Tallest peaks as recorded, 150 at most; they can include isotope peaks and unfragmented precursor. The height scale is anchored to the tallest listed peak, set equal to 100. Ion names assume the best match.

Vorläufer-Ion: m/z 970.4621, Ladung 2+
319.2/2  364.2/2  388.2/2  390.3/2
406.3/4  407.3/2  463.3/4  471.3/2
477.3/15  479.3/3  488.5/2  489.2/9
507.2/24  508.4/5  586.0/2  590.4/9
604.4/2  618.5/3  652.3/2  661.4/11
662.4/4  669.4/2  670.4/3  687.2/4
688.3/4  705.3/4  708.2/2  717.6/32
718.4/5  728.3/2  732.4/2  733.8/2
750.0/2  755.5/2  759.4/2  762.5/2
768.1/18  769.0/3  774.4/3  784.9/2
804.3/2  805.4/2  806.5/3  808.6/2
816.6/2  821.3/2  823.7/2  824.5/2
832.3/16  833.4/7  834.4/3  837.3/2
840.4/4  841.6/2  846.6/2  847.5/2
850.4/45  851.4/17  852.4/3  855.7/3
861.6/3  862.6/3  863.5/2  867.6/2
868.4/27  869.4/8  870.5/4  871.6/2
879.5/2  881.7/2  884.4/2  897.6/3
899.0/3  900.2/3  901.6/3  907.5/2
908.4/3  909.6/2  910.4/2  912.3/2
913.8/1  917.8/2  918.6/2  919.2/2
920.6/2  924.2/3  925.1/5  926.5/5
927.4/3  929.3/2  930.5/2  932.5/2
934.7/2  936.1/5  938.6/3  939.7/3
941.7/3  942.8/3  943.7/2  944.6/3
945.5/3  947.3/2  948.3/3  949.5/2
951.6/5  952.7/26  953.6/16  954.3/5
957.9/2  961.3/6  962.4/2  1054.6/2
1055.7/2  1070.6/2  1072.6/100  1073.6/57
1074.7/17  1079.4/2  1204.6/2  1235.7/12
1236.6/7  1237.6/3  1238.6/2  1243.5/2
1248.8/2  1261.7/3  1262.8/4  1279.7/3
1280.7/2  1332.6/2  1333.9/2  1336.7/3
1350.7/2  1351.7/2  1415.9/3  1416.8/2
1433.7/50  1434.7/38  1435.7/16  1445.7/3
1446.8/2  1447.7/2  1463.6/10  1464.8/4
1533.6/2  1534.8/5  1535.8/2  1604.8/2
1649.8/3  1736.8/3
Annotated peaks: 388.2 is b3-H2O; 406.3 is b3; 477.3 is y5; 489.2 is b4-H2O; 507.2 is b4; 508.4 is b4 isotope; 590.4 is y6; 661.4 is y7; 662.4 is y7 isotope; 687.2 is b6-H2O; 705.3 is b6; 717.6 is y14 2+; 768.1 is y15 2+; 774.4 is y8; 840.4 is a7; 850.4 is b7-H2O; 851.4 is b7-H2O isotope; 861.6 is y9; 868.4 is b7; 869.4 is b7 isotope; 1054.6 is y11-H2O; 1055.7 is y11-H2O isotope; 1072.6 is y11; 1073.6 is y11 isotope; 1079.4 is b9; 1235.7 is y12; 1236.6 is y12 isotope; 1279.7 is b11; 1280.7 is b11 isotope; 1336.7 is y13; 1350.7 is b12; 1351.7 is b12 isotope; 1433.7 is y14; 1434.7 is y14 isotope; 1445.7 is b13-H2O; 1446.8 is b13-H2O isotope; 1463.6 is b13; 1534.8 is y15; 1535.8 is y15 isotope; 1649.8 is y16; 1736.8 is b16
Sequence: (ac)-TFDTPTYPNSLALSADGK [90%]
Molecular formula: C86H130N20O31
Share of listed intensity explained: 62%
Cleavages seen: 12 of 17
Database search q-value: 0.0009
Precursor neutral mass: 1938.910 Da

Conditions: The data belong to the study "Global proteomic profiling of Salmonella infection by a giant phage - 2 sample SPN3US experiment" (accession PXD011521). Enzymatic digestion was performed using trypsin. Instrument = LTQ Orbitrap Velos. Fragment masses are of low resolution, good to about 0.5 m/z.